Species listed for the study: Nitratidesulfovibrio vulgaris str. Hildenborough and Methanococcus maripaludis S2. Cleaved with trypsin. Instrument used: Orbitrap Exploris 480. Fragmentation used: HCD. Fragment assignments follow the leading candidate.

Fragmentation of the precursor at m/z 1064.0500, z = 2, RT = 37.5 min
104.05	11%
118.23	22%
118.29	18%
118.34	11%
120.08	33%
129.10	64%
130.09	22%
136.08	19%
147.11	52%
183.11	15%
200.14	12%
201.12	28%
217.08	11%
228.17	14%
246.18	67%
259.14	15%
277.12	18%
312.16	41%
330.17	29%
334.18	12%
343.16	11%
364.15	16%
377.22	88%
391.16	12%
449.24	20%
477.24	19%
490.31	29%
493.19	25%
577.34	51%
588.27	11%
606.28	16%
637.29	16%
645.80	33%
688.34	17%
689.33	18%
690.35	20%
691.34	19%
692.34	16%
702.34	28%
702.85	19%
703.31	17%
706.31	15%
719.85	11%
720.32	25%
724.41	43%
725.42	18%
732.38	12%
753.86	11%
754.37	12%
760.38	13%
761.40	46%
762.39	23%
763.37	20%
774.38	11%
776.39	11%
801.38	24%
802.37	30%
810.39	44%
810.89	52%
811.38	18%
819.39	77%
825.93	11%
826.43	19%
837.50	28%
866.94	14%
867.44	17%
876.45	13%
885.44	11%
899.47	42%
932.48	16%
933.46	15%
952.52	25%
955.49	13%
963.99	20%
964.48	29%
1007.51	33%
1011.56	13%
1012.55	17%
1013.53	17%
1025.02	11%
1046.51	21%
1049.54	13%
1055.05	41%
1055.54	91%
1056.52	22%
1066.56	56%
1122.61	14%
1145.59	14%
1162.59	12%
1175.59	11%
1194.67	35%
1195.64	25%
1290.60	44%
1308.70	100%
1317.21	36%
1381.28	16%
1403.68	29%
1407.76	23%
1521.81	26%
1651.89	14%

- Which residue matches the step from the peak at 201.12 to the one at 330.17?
  For a gap of 129.05, the match is glutamate (E), with residue mass 129.04.

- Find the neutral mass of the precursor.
  2126.085 Da = 2 × (m/z − 1.00728).

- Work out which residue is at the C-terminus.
  Lysine, symbol K.

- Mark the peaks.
  y1 = 147.11; y2 = 246.18; y3 = 377.22; y4 = 490.31; y5 = 577.34; y6 = 724.41; y7 = 837.50; y8 = 952.52; y9 = 1066.56; y10 = 1194.67; y11 = 1308.70; y12 = 1407.76; y13 = 1521.81; y13++ = 761.40; y14++ = 825.93; y15++ = 899.47; y16++ = 963.99; y17++ = 1007.51; b2 = 201.12; b3 = 330.17; b4 = 477.24; b5 = 606.28; b6 = 720.32; b7 = 819.39; b10 = 1175.59; b11 = 1290.60; b11++ = 645.80; b12 = 1403.68; b12++ = 702.34; y1-H2O = 129.10; y1-NH3 = 130.09; y2-H2O = 228.17; y9-NH3 = 1049.54; y16-NH3++ = 955.49; b2-H2O = 183.11; b3-H2O = 312.16; b5-H2O = 588.27; b6-NH3 = 703.31; b7-H2O = 801.38; b7-NH3 = 802.37; b11-NH3++ = 637.29; b14-H2O++ = 810.39; b14-NH3++ = 810.89; b15-H2O++ = 866.94; a4 = 449.24; parent-H2O++ = 1055.05; parent-NH3++ = 1055.54; internal SE = 217.08; internal EF = 277.12; internal ENV = 343.16; internal SEF = 364.15; internal FEN = 391.16; internal SEFE = 493.19; imm. M = 104.05; imm. F = 120.08; y14++ isotope = 826.43; b15-H2O++ isotope = 867.44; y16++ isotope = 964.48

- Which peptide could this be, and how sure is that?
  ISEFENVNKNDIFSLMVK
ID confidence: very strong

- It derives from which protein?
  Conserved hypothetical archaeal protein (MMP0409, Q6M062, Methanococcus maripaludis), residues 260 to 277.

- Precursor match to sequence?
  The theoretical value, m/z 1064.0432, yields a relative error of +6.4 ppm.